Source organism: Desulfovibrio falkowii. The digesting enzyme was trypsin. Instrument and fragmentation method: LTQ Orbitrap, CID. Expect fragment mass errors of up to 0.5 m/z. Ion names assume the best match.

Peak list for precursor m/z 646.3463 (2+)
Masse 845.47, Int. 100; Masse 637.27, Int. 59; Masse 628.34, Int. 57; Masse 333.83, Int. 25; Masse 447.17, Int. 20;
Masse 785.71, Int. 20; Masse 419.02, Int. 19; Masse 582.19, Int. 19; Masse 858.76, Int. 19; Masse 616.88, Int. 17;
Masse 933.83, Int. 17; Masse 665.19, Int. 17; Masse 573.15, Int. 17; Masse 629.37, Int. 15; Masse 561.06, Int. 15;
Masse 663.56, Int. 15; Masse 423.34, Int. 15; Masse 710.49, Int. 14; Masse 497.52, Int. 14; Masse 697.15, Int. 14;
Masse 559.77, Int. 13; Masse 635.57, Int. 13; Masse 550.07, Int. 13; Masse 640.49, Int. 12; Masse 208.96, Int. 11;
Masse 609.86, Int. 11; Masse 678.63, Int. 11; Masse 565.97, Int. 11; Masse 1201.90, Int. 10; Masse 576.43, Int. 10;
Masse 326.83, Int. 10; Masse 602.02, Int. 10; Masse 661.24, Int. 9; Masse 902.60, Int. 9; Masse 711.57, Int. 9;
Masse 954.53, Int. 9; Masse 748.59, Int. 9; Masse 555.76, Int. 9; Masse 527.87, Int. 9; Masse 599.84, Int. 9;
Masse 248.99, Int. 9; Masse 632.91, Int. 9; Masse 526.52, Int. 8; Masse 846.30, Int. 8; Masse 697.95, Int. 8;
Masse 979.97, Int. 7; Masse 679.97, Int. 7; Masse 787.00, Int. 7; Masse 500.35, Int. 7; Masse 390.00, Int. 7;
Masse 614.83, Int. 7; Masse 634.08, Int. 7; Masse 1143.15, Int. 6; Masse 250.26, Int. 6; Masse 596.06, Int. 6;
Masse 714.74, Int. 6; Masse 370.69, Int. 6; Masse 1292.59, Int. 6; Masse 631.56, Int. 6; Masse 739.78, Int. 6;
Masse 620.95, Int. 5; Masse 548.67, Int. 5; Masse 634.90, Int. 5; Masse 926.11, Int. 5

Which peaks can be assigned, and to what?
y7 748.59, y8 +P 845.47, y8^2 423.34, b4 447.17, parent-18^2 637.27, y8+i 846.30

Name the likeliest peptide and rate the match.
LGYLPLGSMANR (high, 99%)